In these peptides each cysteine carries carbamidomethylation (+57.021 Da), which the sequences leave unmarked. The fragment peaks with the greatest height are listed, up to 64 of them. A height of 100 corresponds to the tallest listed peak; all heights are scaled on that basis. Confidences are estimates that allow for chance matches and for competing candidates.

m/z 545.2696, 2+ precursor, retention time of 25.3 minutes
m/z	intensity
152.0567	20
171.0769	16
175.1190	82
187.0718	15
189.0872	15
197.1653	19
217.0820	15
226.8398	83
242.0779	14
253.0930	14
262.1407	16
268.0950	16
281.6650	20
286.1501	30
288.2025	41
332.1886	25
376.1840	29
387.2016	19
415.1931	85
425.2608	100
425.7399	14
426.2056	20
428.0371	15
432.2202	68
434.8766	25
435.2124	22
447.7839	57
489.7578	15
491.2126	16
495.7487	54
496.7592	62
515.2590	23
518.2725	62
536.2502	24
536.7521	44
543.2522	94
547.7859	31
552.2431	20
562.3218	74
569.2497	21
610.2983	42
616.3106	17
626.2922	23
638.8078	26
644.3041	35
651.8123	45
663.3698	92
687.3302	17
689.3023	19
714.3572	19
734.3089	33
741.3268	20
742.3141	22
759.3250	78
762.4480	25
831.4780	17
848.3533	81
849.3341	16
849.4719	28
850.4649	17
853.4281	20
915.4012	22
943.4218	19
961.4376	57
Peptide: KLNGWDNDK [highly likely]
Mods: none; Matched intensity: 14%; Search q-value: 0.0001; Source protein: LPS-assembly protein LptD (lptD, Q8XA13); Residues: 735-743; Organism: Escherichia coli; Neutral mass: 1088.525 Da; Stretches of unproven order: G4-W5
What each peak is:
y2: 262.1407
y3: 376.1840
y4: 491.2126
y6: 734.3089
y7: 848.3533
y8: 961.4376
b6: 714.3572
b8: 943.4218
parent-NH3^2: 536.7521

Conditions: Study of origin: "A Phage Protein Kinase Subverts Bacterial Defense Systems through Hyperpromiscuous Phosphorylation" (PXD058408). Sample source (organism): Escherichia coli. Sample details: material: cells. The enzyme used for digestion was trypsin. Tandem mass spectra were obtained by HCD.